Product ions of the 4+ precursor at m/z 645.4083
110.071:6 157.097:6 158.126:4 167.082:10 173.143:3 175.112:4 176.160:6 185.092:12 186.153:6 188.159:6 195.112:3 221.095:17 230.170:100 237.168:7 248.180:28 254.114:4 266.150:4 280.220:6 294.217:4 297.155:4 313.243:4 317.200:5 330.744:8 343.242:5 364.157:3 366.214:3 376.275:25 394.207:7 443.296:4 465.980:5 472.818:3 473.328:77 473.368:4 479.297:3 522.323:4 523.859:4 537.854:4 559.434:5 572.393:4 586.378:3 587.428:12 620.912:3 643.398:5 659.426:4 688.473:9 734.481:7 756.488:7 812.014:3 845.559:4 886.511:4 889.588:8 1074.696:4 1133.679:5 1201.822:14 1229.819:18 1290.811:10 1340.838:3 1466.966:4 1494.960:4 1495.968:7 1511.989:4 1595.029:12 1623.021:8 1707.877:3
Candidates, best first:
1. [TMT6plex]-K[TMT6plex]TPSK[TMT6plex]PPAQLSPSVPK[TMT6plex], almost certain
Elemental formula: C107[13C]16H208N24[15N]4O30
Theoretical neutral mass: 2577.6029 Da
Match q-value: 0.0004
Protein's organism: Homo sapiens
Explained peaks:
  230.170 cleaved tag
  237.168 y2(2+)
  266.150 internal PPA
  294.217 b1(2+)
  297.155 internal PAQ
  376.275 y1
  394.207 internal PPAQ
  473.328 y2
  559.434 a1
  572.393 y3
  587.428 b1
  643.398 internal TPSK[TMT6plex]
  659.426 y4
  688.473 b2
  756.488 y5
  812.014 b9(2+)
  1201.822 a5
  1229.819 b5
  1466.966 a8
  1494.960 b8
  1495.968 b8+i
  1595.029 a9
  1623.021 b9

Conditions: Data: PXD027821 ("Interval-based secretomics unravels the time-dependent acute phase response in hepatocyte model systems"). The sample was sourced from Homo sapiens. The sample: material: secretome (cell culture supernatant). Protease used: trypsin. The mass spectrometer used for acquisition was Q Exactive.